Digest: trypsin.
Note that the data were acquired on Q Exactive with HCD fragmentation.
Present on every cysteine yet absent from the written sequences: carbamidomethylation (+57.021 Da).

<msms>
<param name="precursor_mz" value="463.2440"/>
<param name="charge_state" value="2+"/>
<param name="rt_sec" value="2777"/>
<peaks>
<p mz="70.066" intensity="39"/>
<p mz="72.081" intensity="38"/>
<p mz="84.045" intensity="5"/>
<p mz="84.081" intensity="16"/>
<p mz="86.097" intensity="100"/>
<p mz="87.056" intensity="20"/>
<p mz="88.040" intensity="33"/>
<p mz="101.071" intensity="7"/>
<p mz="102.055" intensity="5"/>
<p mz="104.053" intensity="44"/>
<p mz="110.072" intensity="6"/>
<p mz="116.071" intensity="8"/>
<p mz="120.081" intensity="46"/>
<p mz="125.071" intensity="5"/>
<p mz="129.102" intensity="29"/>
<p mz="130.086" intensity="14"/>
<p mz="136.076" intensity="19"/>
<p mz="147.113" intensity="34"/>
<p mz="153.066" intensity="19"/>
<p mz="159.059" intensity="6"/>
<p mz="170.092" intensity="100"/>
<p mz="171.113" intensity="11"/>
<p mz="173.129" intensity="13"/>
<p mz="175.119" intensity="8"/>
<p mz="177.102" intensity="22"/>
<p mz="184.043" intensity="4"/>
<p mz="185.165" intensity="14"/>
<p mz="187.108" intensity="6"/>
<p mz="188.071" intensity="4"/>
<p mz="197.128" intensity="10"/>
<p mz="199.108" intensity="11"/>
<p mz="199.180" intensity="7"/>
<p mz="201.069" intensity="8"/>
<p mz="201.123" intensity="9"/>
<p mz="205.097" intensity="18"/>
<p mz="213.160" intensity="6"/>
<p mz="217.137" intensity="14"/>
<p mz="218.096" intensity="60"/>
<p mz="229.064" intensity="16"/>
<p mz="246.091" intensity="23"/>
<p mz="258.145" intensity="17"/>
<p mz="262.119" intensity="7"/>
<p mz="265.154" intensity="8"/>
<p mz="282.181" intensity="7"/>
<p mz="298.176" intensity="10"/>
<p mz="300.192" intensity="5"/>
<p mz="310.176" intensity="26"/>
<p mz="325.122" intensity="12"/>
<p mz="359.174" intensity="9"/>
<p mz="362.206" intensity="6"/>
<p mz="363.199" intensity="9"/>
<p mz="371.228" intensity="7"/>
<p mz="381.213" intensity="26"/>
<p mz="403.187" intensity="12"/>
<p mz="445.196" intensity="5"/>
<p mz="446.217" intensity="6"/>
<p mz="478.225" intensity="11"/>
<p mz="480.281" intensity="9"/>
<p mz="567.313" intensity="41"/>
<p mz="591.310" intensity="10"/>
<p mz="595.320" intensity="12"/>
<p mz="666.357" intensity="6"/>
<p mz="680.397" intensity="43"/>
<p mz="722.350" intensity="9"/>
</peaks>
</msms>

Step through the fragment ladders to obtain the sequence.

With a charge of 2+, the precursor at m/z 463.2440 amounts to 924.473 Da as a neutral molecule.

y ladder from the C-terminus, baseline water + proton = 19.018:
y1 147.113: +128.095 = K
y2 310.176: +163.063 = Y
y3 381.213: +71.037 = A
y4 480.281: +99.068 = V
y5 567.313: +87.032 = S
y6 680.397: +113.084 = L/I
Spacing between the final y ion and MH+: 245.08 = possibly M + N (order not shown)

Stepping through the b ions from the N-terminus, beginning from a proton (1.007):
b2 246.091: +245.084 = possibly M + N (order not shown)
b3 359.174: +113.083 = L/I

Partial sequence: {245.084}LSVAYK. Leu and Ile weigh the same, so both are written L.

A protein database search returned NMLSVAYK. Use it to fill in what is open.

245.084: NM, 245.083 by calculation
The whole peptide comes to 924.474 Da, against 924.473 measured.

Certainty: confident, 99%
Annotated peaks: 72.081 = immonium V; 84.081 = immonium K-17; 86.097 = immonium L/I; 87.056 = a1; 104.053 = immonium M; 129.102 = y1-18; 130.086 = y1-17; 136.076 = immonium Y; 147.113 = y1; 171.113 = internal VA; 173.129 = internal LS-28; 187.108 = internal SV; 201.123 = internal LS; 218.096 = a2; 229.064 = b2-17; 246.091 = b2; 258.145 = internal SVA; 282.181 = internal LSV-18; 300.192 = internal LSV; 310.176 = y2; 359.174 = b3; 371.228 = internal LSVA; 381.213 = y3; 480.281 = y4; 567.313 = y5; 680.397 = y6